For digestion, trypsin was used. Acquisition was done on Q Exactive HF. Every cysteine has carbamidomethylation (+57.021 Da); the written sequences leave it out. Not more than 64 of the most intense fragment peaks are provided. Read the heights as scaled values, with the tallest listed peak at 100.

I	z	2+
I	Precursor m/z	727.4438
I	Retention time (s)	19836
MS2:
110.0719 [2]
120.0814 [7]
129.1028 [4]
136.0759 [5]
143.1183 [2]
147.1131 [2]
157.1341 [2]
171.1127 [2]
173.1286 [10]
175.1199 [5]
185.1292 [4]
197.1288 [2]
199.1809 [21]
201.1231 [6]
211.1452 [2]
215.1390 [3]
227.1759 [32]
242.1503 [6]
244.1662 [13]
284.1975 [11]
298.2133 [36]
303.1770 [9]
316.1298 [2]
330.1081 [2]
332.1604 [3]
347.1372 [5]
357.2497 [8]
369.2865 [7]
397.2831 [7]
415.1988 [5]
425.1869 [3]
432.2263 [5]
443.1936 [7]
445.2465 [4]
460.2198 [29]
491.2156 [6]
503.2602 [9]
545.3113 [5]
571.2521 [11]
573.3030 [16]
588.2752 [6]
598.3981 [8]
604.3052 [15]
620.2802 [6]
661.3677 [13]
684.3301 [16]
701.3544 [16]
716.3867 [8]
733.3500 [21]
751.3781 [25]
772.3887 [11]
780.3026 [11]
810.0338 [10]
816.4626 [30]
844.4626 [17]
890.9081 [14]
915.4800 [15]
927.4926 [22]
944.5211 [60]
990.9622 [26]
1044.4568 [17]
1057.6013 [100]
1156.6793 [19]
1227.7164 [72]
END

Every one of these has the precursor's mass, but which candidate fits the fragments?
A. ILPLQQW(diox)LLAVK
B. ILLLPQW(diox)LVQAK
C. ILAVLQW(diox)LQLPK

C, namely ILAVLQW(diox)LQLPK. Count the b and y ions that match: 3 for A, 3 for B and 12 for C.

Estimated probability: 90%
Peak identities:
1057.6013: y8
1227.7164: y10
944.5211: y7
298.2133: b3
227.1759: b2
816.4626: y6
460.2198: internal LQW(diox)
927.4926: y7-NH3
199.1809: a2
1156.6793: y9
573.3030: internal LQW(diox)L
244.1662: y2
284.1975: internal LAV
598.3981: y5
357.2497: y3
369.2865: a4
397.2831: b4
242.1503: internal LQ
588.2752: internal QW(diox)LQ
347.1372: internal QW(diox)
129.1028: y1-H2O
185.1292: internal LA
332.1604: internal W(diox)L
171.1127: internal AV
211.1452: internal LP
147.1131: y1
157.1341: internal LA-CO
143.1183: internal AV-CO